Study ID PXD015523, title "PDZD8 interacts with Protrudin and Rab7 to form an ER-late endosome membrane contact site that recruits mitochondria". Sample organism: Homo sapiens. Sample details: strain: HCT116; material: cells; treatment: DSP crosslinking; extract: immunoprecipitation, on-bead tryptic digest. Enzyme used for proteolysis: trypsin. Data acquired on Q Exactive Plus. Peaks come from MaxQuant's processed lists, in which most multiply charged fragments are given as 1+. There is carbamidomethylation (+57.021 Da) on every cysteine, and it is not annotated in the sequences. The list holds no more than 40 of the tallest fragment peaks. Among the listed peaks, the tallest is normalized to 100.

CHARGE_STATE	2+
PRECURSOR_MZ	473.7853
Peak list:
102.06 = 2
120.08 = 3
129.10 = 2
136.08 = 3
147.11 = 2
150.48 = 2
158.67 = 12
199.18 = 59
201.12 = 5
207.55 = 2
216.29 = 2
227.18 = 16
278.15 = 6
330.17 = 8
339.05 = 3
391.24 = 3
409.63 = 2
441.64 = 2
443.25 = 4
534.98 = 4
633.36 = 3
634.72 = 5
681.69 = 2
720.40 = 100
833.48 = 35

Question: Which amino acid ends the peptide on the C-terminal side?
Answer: K (lysine).

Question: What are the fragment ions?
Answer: Imm-E at 102.06, y1-H2O at 129.10, y1 at 147.11, a2 at 199.18, int LS at 201.12, b2 at 227.18, y2 at 278.15, int SLE at 330.17, y3 at 391.24, int LSLE at 443.25, y5 at 633.36, y6 at 720.40, y7 at 833.48

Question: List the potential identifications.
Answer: ILSLELMK, probability 99%

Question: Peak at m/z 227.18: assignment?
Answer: The ion b2 gives the peak at m/z 227.18; it corresponds to the first 2 residues (IL), charge 1+.

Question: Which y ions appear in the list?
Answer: y1, y2, y3, y5, y6 and y7.

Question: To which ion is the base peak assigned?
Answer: Ion y6 is the peak at m/z 720.40: the last 6 residues (SLELMK), charge 1+.